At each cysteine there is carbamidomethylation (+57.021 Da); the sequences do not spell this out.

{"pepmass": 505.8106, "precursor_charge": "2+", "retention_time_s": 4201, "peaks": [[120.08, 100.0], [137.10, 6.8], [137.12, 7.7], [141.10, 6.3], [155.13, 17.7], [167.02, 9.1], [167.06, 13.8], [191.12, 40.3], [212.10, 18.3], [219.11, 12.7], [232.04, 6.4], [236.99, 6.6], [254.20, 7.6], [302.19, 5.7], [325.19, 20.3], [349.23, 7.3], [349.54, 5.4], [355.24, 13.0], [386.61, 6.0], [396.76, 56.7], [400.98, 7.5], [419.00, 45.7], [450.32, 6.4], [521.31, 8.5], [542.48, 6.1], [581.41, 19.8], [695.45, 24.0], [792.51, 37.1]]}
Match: FAPNLITVK[Label:13C(6)15N(2)] [99%]
Elemental formula: C42[13C]6H79N9[15N]2O12; Calculated monoisotopic mass: 1009.6052 Da; Matched intensity: 73%; Source protein: RNA polymerase II subunit A C-terminal domain phosphatase (CTDP1, Q9Y5B0); Measured neutral mass: 1009.607 Da; Residues the ladder does not order: F1-A2
Assignments:
y1: 155.13
y2: 254.20
y3: 355.24
y5: 581.41
y6: 695.45
y7: 792.51
y7²⁺: 396.76
b2: 219.11
y1-H2O: 137.12
y4-H2O: 450.32
a2: 191.12
internal PN: 212.10
internal PNL: 325.19
Imm-F: 120.08

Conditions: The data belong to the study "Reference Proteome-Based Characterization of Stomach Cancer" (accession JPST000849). Sample from Homo sapiens. enzyme=trypsin. The instrument was Q Exactive, and the fragmentation method was HCD.